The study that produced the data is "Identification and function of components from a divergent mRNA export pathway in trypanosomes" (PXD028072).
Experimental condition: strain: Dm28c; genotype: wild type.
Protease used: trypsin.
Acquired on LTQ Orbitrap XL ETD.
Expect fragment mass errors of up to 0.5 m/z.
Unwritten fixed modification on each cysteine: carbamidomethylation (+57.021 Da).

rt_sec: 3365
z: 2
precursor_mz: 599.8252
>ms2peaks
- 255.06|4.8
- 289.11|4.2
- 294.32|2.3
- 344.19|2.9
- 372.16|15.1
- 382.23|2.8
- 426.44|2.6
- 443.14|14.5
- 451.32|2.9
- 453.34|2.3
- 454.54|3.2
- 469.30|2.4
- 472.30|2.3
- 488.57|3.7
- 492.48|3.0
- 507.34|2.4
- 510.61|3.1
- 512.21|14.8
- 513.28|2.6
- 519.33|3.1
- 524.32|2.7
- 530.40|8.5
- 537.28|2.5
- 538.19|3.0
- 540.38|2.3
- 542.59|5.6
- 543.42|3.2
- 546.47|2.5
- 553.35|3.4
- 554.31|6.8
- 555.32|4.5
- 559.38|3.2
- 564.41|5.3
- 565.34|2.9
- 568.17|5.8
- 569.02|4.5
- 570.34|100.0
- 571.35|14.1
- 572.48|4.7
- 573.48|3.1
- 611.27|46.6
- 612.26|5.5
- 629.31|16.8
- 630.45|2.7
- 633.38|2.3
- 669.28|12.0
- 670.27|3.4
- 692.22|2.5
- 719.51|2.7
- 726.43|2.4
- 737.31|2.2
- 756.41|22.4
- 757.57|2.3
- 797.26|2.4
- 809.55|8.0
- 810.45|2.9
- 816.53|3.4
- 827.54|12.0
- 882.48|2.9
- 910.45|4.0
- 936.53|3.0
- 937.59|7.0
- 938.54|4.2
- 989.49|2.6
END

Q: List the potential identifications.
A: (ac)-TEVASVPALGGR [firm]

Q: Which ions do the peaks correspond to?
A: 255.06 [b2-H2O], 289.11 [y3], 344.19 [a3], 372.16 [b3], 443.14 [b4], 512.21 [b5-H2O], 513.28 [b5-H2O iso1], 530.40 [b5], 570.34 [y6], 571.35 [y6 iso1], 611.27 [b6-H2O], 612.26 [b6-H2O iso1], 629.31 [b6], 630.45 [b6 iso1], 669.28 [y7], 670.27 [y7 iso1], 726.43 [b7], 756.41 [y8], 757.57 [y8 iso1], 827.54 [y9], 882.48 [a9], 910.45 [b9]

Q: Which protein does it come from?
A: Peripherally associated (TCDM_01924, V5B816), residues 2 to 13.

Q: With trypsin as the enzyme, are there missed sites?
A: No.

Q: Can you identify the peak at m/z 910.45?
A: Ion: b9. m/z: 910.45. Corresponds to the first 9 residues (TEVASVPAL), charge 1+.